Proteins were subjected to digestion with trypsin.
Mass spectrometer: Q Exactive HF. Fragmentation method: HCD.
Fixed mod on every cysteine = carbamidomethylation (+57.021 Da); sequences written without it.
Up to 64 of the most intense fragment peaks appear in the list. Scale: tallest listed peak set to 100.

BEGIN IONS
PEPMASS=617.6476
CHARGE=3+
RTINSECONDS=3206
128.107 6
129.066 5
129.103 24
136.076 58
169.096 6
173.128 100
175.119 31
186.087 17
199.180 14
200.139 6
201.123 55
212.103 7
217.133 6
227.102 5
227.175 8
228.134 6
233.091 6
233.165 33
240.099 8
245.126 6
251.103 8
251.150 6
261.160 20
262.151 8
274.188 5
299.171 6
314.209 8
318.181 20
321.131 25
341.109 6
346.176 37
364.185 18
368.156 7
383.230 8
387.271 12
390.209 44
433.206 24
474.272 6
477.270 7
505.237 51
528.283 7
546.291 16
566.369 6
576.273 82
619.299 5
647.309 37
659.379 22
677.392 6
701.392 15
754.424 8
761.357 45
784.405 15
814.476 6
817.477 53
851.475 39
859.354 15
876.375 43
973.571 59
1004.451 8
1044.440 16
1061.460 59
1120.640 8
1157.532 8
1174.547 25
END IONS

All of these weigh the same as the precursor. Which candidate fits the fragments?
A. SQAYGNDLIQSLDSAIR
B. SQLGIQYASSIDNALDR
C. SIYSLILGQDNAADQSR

Candidate C. b and y ions that find a matching peak: 1 for A, 2 for B and 14 for C.

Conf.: high
Fragment matches: immonium Y 136.076, a2+ 173.128, y1+ 175.119, GQ internal 186.087, LI-CO internal 199.180, b2+ 201.123, LI internal 227.175, YS-H2O internal 233.091, y2-NH3+ 245.126, YS internal 251.103, y2+ 262.151, LGQ internal 299.171, SLI internal 314.209, b3-H2O+ 346.176, b3+ 364.185, y3+ 390.209, b4-H2O+ 433.206, IYSL internal 477.270, y4+ 505.237, b5-H2O+ 546.291, y5+ 576.273, y6+ 647.309, b6-H2O+ 659.379, b6+ 677.392, y7+ 761.357, y8-NH3+ 859.354, y8+ 876.375, y9+ 1004.451, y10-NH3+ 1044.440, y10+ 1061.460, y11-NH3+ 1157.532, y11+ 1174.547